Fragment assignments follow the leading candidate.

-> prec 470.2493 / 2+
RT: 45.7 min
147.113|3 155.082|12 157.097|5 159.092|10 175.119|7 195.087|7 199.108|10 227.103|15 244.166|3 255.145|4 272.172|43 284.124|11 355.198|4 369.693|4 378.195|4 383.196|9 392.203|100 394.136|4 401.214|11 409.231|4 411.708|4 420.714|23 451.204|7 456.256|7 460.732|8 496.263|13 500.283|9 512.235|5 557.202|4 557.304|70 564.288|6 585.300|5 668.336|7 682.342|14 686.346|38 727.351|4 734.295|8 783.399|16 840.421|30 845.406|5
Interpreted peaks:
175.119  y1
272.172  y2
401.214  y3
500.283  y4
557.304  y5
686.346  y6
783.399  y7
392.203  y7^2
840.421  y8
420.714  y8^2
157.097  b2
383.196  b4
255.145  y2-NH3
411.708  y8-H2O^2
355.198  a4
155.082  internal GP
199.108  internal PE-CO
227.103  internal PE
284.124  internal GPE
512.235  internal PEGVE
Rank 1: VGPEGVEPR
P(correct): 99%
Matched intensity: 77% | Stretches of unproven order: none

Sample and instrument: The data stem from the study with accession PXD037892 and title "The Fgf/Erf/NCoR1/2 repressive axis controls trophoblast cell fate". Origin (species): Mus musculus. The sample: strain: TSGFP trophoblast stem cell line; material: trophoblast stem cells; genotype: Tbl1x-3xFlag overexpression; treatment: PD0325901; dose: 3 µM; extract: anti-FLAG co-immunoprecipitation of nuclear extract, on-bead digest; method: Orbitrap Fusion Lumos. enzyme=trypsin. Precursor fragmentation: HCD.